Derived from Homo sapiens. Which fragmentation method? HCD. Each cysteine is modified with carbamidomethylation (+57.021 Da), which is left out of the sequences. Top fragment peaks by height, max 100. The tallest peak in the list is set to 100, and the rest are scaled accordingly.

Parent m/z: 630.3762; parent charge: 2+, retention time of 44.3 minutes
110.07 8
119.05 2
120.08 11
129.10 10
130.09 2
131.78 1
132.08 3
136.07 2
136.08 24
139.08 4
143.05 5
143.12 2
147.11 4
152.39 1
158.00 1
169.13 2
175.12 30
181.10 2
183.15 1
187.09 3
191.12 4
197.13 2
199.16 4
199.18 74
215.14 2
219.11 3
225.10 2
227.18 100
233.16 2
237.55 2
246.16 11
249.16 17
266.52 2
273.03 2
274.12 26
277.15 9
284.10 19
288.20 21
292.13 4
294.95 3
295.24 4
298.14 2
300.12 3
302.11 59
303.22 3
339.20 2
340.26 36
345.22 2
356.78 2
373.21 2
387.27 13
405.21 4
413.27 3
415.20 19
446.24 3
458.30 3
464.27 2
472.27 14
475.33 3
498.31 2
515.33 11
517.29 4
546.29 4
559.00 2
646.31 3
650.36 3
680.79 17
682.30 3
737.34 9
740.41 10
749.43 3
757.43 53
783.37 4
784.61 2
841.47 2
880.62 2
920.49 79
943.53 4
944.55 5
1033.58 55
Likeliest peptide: LLLYQNQVLR (prob. 99%)
Mods: none | Monoisotopic mass: 1258.7398 Da | Matched intensity: 62% | Bond coverage: 7 of 9
Matched peaks: 227.18 b_2+ | 920.49 y_7+ | 199.18 a_2+ | 1033.58 y_8+ | 757.43 y_6+ | 340.26 b_3+ | 175.12 y_1+ | 136.08 imm. Y | 288.20 y_2+ | 249.16 int LY-CO | 387.27 y_3+ | 515.33 y_4+ | 740.41 y_6-NH3+ | 277.15 int LY | 517.29 y_8++ | 405.21 int LYQ | 292.13 int YQ | 498.31 y_4-NH3+